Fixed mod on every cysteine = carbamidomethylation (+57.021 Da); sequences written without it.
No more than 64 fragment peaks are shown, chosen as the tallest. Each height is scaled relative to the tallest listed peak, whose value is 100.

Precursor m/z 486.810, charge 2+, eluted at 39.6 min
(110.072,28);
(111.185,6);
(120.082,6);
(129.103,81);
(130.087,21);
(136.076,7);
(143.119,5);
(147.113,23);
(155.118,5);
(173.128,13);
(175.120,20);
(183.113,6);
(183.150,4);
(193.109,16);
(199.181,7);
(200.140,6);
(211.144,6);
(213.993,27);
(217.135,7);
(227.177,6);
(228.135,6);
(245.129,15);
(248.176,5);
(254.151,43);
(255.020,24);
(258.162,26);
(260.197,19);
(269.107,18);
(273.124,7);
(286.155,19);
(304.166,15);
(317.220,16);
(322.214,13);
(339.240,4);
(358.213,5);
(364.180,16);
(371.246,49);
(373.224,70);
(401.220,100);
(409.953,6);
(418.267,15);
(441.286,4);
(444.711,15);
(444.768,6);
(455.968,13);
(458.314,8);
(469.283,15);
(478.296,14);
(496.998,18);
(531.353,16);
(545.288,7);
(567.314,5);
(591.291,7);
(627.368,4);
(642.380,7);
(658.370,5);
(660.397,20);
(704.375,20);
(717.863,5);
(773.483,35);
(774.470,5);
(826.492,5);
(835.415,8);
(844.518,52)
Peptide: KALELTGLK (prob. 99%)
Modified residues: none
Chemical formula: C44H81N11O13
Theoretical neutral mass: 971.6015 Da
From protein: Nucleolin (NCL, P19338)
Protein positions: 362-370
Protein's organism: Homo sapiens
Fragment matches:
(110.072,28) <unknown>;
(111.185,6) <unknown>;
(120.082,6) <unknown>;
(129.103,81) <y1-H2O>;
(130.087,21) <y1-NH3>;
(136.076,7) <unknown>;
(143.119,5) <unknown>;
(147.113,23) <y1>;
(155.118,5) <unknown>;
(173.128,13) <unknown>;
(175.120,20) <unknown>;
(183.113,6) <b2-NH3>;
(183.150,4) <unknown>;
(193.109,16) <unknown>;
(199.181,7) <unknown>;
(200.140,6) <b2>;
(211.144,6) <unknown>;
(213.993,27) <unknown>;
(217.135,7) <unknown>;
(227.177,6) <unknown>;
(228.135,6) <unknown>;
(245.129,15) <unknown>;
(248.176,5) <unknown>;
(254.151,43) <unknown>;
(255.020,24) <unknown>;
(258.162,26) <unknown>;
(260.197,19) <y2>;
(269.107,18) <unknown>;
(273.124,7) <unknown>;
(286.155,19) <unknown>;
(304.166,15) <unknown>;
(317.220,16) <y3>;
(322.214,13) <unknown>;
(339.240,4) <unknown>;
(358.213,5) <unknown>;
(364.180,16) <unknown>;
(371.246,49) <unknown>;
(373.224,70) <unknown>;
(401.220,100) <unknown>;
(409.953,6) <unknown>;
(418.267,15) <y4>;
(441.286,4) <unknown>;
(444.711,15) <unknown>;
(444.768,6) <unknown>;
(455.968,13) <unknown>;
(458.314,8) <unknown>;
(469.283,15) <unknown>;
(478.296,14) <precursor-NH3(2+)>;
(496.998,18) <unknown>;
(531.353,16) <y5>;
(545.288,7) <unknown>;
(567.314,5) <unknown>;
(591.291,7) <unknown>;
(627.368,4) <unknown>;
(642.380,7) <y6-H2O>;
(658.370,5) <unknown>;
(660.397,20) <y6>;
(704.375,20) <unknown>;
(717.863,5) <unknown>;
(773.483,35) <y7>;
(774.470,5) <unknown>;
(826.492,5) <unknown>;
(835.415,8) <unknown>;
(844.518,52) <y8>

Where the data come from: The material is from Homo sapiens. Acquired with HCD fragmentation.